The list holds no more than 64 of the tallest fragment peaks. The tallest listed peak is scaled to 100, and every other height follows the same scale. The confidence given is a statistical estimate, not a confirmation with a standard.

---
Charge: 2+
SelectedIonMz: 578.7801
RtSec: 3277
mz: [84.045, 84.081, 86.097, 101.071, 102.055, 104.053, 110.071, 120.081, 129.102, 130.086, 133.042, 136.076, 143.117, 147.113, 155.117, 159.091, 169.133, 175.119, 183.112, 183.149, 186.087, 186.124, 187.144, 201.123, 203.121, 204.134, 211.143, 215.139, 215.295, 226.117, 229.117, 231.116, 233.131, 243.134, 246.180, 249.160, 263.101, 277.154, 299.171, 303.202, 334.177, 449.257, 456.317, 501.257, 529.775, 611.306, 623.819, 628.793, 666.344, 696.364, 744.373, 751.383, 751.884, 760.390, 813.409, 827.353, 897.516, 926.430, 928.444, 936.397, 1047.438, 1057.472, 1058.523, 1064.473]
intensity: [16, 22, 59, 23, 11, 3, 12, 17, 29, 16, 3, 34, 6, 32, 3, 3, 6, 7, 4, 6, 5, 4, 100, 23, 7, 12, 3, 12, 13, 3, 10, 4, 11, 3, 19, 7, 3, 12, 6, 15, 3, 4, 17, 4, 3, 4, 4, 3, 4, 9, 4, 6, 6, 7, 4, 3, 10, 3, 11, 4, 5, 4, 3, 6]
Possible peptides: {"VEDFYDQIK": "almost certain, 99%"}
Modifications: none
Chemical formula: C53H77N11O18
Calculated mass: 1155.5448 Da
Error: +0.7 ppm
Share of listed intensity explained: 44%
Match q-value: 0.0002
Ion assignments:
* 86.10 = imm L/I
* 136.08 = imm Y
* 147.11 = y1
* 129.10 = y1-H2O
* 101.07 = imm Q
* 201.12 = a2
* 84.08 = imm K-NH3
* 120.08 = imm F
* 84.05 = imm E-H2O
* 130.09 = y1-NH3
* 102.06 = imm E
* 928.44 = y7
* 229.12 = b2
* 813.41 = y6
* 666.34 = y5
* 1057.47 = y8

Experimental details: Proteolysis: trypsin. Fragment spectra were generated by HCD and measured on Q Exactive HF-X.